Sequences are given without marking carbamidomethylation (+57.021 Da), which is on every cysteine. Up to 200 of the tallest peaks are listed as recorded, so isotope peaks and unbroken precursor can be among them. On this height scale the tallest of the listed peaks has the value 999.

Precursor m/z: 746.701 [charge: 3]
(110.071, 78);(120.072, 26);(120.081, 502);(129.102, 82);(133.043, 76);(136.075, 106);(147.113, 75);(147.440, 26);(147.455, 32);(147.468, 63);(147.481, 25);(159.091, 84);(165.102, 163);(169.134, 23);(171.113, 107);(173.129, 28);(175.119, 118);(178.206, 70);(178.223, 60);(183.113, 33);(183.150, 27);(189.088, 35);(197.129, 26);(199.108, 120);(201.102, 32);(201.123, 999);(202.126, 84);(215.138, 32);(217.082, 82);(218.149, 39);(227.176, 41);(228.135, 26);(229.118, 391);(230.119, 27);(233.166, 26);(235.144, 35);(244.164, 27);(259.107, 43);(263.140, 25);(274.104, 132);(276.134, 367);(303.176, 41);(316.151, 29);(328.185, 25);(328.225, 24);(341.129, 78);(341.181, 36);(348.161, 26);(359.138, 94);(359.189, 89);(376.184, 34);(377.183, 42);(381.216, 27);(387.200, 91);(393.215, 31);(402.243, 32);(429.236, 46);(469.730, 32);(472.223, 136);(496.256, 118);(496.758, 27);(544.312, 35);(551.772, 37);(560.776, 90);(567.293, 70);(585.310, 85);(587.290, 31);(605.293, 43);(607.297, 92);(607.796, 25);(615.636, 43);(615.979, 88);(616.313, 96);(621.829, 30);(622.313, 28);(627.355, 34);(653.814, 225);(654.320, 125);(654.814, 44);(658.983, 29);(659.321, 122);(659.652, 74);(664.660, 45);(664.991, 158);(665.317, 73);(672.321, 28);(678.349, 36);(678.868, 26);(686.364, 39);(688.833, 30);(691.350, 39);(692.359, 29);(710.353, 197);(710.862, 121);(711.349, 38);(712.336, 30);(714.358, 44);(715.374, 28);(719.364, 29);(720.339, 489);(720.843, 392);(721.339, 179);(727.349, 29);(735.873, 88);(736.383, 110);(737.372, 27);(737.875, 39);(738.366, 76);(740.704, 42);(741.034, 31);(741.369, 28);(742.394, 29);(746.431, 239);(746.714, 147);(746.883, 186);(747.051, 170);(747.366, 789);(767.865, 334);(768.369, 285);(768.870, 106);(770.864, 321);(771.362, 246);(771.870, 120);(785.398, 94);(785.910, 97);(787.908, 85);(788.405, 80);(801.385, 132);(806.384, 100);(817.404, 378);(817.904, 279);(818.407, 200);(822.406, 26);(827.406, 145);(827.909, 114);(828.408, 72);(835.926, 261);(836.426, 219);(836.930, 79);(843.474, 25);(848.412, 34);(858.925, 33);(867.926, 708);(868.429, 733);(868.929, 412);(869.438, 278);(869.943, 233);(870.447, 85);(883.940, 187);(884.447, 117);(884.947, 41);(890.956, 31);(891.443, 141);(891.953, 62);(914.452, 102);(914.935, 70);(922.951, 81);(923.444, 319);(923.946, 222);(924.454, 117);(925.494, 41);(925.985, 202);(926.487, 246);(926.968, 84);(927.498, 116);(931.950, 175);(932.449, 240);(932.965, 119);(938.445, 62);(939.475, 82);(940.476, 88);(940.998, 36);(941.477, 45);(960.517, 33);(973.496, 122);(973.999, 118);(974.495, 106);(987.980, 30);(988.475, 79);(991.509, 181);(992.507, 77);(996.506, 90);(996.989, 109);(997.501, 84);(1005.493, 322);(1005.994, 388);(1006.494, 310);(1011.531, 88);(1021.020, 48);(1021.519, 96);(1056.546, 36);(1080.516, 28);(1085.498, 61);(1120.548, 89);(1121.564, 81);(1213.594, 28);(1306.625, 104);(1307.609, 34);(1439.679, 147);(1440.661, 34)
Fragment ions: y1+ +R = 175.119 | y2+ +Q = 303.176 | y3+ +V = 402.243 | y5+ +AA = 544.312 | y6+ +M[+15.9949] = 691.350 | y7+ +D = 806.384 | y9+ +GK = 991.509 | y9++ = 496.256 | y10+ +E = 1120.548 | y10++ = 560.776 | y11+ +W = 1306.625 | y11++ = 653.814 | y12++ +L = 710.353 | y13++ +D = 767.865 | y14++ +V = 817.404 | y15++ +T = 867.926 | y16++ +Q = 931.950 | y17++ +F = 1005.493 | b2+ +DI = 229.118 | b3+ +F = 376.184 | b5+ +QT = 605.293 | y6-CH4SO+ = 627.355 | y7-CH4SO+ = 742.394 | y9-CH4SO+ = 927.498 | y9-H2O+ = 973.496 | y10-CH4SO+ = 1056.546 | y10-H2O++ = 551.772 | y12-CH4SO++ = 678.349 | y13-CH4SO++ = 735.873 | y14-CH4SO++ = 785.398 | y15-CH4SO++ = 835.926 | y15-H2O++ = 858.925 | y16-H2O++ = 922.951 | y16-NH3++ = 923.444 | y17-H2O++ = 996.506 | y17-NH3++ = 996.989 | b5-H2O+ = 587.290 | b6-H2O+ = 686.364 | b7-H2O+ = 801.385 | b8-H2O+ = 914.452 | a2+ = 201.123 | precursor-H2O+++ = 740.704 | AV internal = 171.113 | VQ internal = 228.135 | FQ internal = 276.134 | TVD internal = 316.151 | VDL internal = 328.185 | FQT internal = 377.183 | TVDL internal = 429.236 | immonium F = 120.081 | immonium W = 159.091 | a2+ isotope = 202.126 | b2+ isotope = 230.119 | y9++ isotope = 496.758 | y11++ isotope = 654.320 | y11++ 2nd isotope = 654.814 | y6+ isotope = 692.359 | y12++ isotope = 710.862 | y13-CH4SO++ isotope = 736.383 | precursor-H2O+++ isotope = 741.034 | precursor-H2O+++ 2nd isotope = 741.369 | y13++ isotope = 768.369 | y13++ 2nd isotope = 768.870 | y14-CH4SO++ isotope = 785.910 | y14++ isotope = 817.904 | y14++ 2nd isotope = 818.407 | y15-CH4SO++ isotope = 836.426 | y15-CH4SO++ 2nd isotope = 836.930 | y15++ isotope = 868.429 | y15++ 2nd isotope = 868.929 | y15++ 3rd isotope = 869.438 | y16-NH3++ isotope = 923.946 | y16-NH3++ 2nd isotope = 924.454 | y16++ isotope = 932.449 | y16++ 2nd isotope = 932.965 | y9-H2O+ isotope = 974.495 | y9+ isotope = 992.507 | y17-NH3++ isotope = 997.501 | y17++ isotope = 1005.994 | y17++ 2nd isotope = 1006.494 | y10+ isotope = 1121.564 | y11+ isotope = 1307.609
Proposed sequence: DIFQTVDLWEGKDM[+15.9949]AAVQR
Estimated probability: 0.99
Molecular formula: C98H152N26O32S
Explained intensity: 56%
Cleavages seen: 15 of 18
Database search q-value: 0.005
Termini: one end was not made by the enzyme
Residues whose order the peaks leave open: D1-I2, G11-K12

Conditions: Experimental condition: run type: standard; material: synthetic tryptic peptide pool. Instrument: Orbitrap Fusion ETD, HCD. Sample: chemically synthesised peptides.